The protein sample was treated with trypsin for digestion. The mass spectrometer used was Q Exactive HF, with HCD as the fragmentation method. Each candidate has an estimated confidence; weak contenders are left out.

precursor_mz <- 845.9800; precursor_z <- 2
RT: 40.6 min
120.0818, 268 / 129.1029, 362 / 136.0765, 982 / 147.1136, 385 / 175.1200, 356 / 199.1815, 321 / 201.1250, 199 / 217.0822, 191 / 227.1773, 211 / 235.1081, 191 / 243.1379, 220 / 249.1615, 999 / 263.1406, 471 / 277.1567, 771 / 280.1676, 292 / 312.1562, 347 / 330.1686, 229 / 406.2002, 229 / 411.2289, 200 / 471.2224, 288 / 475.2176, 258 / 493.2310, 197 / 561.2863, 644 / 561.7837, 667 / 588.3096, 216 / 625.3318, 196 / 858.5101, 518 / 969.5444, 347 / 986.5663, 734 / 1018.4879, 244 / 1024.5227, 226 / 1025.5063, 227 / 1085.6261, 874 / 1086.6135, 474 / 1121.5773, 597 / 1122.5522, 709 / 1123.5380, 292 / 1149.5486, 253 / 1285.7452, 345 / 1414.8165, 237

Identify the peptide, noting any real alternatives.
YLESLVQTQQQLIK (near certain)

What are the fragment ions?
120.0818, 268 ? / 129.1029, 362 y(1)-H2O / 136.0765, 982 immonium Y / 147.1136, 385 y(1) / 175.1200, 356 ? / 199.1815, 321 int(LI-CO) / 201.1250, 199 int(SL) / 217.0822, 191 int(ES) / 227.1773, 211 int(LI) / 235.1081, 191 ? / 243.1379, 220 ? / 249.1615, 999 a(2) / 263.1406, 471 ? / 277.1567, 771 b(2) / 280.1676, 292 ? / 312.1562, 347 int(LES-H2O) / 330.1686, 229 int(LES) / 406.2002, 229 b(3) / 411.2289, 200 ? / 471.2224, 288 ? / 475.2176, 258 b(4)-H2O / 493.2310, 197 b(4) / 561.2863, 644 ? / 561.7837, 667 ? / 588.3096, 216 b(5)-H2O / 625.3318, 196 ? / 858.5101, 518 y(7) / 969.5444, 347 y(8)-NH3 / 986.5663, 734 y(8) / 1018.4879, 244 ? / 1024.5227, 226 ? / 1025.5063, 227 ? / 1085.6261, 874 y(9) / 1086.6135, 474 ? / 1121.5773, 597 ? / 1122.5522, 709 ? / 1123.5380, 292 ? / 1149.5486, 253 ? / 1285.7452, 345 y(11) / 1414.8165, 237 y(12)

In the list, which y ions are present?
y1, y7, y8, y9, y11 and y12.

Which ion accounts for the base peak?
m/z 249.1615 is due to a(2), that is, the first 2 residues (YL), charge 1+, minus CO.

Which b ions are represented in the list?
b2, b3 and b4.